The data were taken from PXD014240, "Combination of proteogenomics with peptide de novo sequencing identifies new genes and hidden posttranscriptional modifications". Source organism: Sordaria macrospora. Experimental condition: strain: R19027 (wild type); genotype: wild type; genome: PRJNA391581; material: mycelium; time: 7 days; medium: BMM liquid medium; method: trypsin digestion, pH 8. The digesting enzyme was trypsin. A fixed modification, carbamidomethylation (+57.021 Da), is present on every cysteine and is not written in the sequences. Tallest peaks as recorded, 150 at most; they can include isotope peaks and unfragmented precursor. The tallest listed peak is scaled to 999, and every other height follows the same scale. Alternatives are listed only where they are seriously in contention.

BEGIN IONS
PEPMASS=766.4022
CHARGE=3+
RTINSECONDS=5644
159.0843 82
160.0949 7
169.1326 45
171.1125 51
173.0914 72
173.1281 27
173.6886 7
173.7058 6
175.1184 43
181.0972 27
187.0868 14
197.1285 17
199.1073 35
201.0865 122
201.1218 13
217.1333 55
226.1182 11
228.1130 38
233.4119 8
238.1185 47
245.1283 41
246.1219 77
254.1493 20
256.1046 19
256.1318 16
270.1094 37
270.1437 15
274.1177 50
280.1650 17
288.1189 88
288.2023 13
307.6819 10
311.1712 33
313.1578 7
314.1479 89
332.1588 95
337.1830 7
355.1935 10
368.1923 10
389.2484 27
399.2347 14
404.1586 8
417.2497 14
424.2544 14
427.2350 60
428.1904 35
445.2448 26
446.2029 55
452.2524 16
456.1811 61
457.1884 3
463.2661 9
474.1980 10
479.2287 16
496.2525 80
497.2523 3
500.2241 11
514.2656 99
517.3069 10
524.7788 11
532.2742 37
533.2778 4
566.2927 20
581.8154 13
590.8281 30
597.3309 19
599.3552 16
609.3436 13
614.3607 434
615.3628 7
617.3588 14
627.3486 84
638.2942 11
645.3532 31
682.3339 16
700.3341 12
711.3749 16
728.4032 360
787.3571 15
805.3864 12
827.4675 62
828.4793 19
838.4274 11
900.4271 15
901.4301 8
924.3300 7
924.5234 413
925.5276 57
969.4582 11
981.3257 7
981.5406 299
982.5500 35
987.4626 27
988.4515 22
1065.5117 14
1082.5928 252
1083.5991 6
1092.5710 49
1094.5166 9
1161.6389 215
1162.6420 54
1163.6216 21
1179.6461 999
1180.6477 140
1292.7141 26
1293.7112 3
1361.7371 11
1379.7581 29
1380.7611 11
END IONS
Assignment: AESWPFSLSLPTGPVNPQTIR [99%]
Calculated monoisotopic mass: 2296.1852 Da; Explained intensity: 80%; Cleavages seen: 15 of 20; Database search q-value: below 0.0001; Taxon: Sordaria macrospora; Precursor neutral mass: 2296.185 Da; Residues the ladder does not order: A1-E2, P5-L8, S9-L10
Annotated peaks: 169.1326 (int(PV-CO)) | 171.1125 (int(PT-CO)) | 173.0914 (a_2+) | 173.1281 (int(SL-CO)) | 175.1184 (y_1+) | 181.0972 (int(PT-H2O)) | 197.1285 (int(PV)) | 199.1073 (int(PT)) | 201.0865 (b_2+) | 201.1218 (int(SL)) | 217.1333 (int(PF-CO)) | 226.1182 (int(PQ)) | 245.1283 (int(PF)) | 246.1219 (int(SW-CO)) | 254.1493 (int(GPV)) | 270.1094 (b_3-H2O+) | 274.1177 (int(SW)) | 288.1189 (b_3+) | 288.2023 (y_2+) | 307.6819 (y_5++) | 311.1712 (int(PVN)) | 314.1479 (int(PFS-H2O)) | 332.1588 (int(PFS)) | 355.1935 (int(TGPV)) | 368.1923 (int(GPVN)) | 389.2484 (y_3+) | 445.2448 (int(PFSL)) | 446.2029 (a_4+) | 452.2524 (int(PTGPV)) | 474.1980 (b_4+) | 517.3069 (y_4+) | 532.2742 (int(PFSLS)) | 533.2778 (int(PFSLS) M+1) | 566.2927 (int(PTGPVN)) | 581.8154 (y_11-NH3++) | 597.3309 (y_5-NH3+) | 614.3607 (y_5+) | 615.3628 (y_5+ M+1) | 711.3749 (y_6-NH3+) | 728.4032 (y_6+) | 827.4675 (y_7+) | 900.4271 (b_8-H2O+) | 901.4301 (b_8-H2O+ M+1) | 924.5234 (y_8+) | 925.5276 (y_8+ M+1) | 981.5406 (y_9+) | 982.5500 (y_9+ M+1) | 987.4626 (b_9-H2O+) | 1082.5928 (y_10+) | 1083.5991 (y_10+ M+1) | 1161.6389 (y_11-H2O+) | 1162.6420 (y_11-H2O+ M+1) | 1179.6461 (y_11+) | 1180.6477 (y_11+ M+1) | 1361.7371 (y_13-H2O+) | 1379.7581 (y_13+) | 1380.7611 (y_13+ M+1)